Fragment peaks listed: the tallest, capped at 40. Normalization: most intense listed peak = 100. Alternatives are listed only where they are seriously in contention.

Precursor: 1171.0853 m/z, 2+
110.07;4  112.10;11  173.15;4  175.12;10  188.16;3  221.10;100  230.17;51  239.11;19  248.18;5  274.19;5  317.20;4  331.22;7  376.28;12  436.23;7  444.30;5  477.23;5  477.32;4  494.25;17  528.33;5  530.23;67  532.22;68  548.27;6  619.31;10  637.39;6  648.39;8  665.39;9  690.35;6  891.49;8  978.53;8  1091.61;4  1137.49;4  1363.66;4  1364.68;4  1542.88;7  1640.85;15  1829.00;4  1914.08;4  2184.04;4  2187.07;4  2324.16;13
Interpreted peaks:
- 376.28: y1
- 477.32: y2
- 648.39: y4
- 891.49: y6
- 978.53: y7
- 1091.61: y8
- 317.20: b1
- 477.23: b2
- 548.27: b3
- 619.31: b4
- 690.35: b5
- 1137.49: b9
- 1363.66: b11
- 230.17: tag ion
ID: (tmt)-SC(cam)AAAGTEC(cam)LISGWGNTK(tmt) 0.99
PTMs: a TMT 6/10/11-plex tag on the N-terminus, carbamidomethylation on C2, carbamidomethylation on C9 and a TMT 6/10/11-plex tag on K18 | Molecular formula: C93[13C]8H163N25[15N]2O32S2 | Theoretical neutral mass: 2340.1608 Da | Mass error: -2.0 ppm | Share of listed intensity explained: 25% | Cleavages seen: 12 of 17 | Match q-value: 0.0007 | Organism: Sus scrofa | Measured neutral mass: 2340.156 Da

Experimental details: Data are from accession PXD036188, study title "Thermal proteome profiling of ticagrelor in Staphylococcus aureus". Taxon: Staphylococcus aureus. Experimental condition: tmt mix: ticagrelor doses and temperatures (2D thermal proteome profiling). Enzyme: trypsin. These spectra were measured on Q Exactive.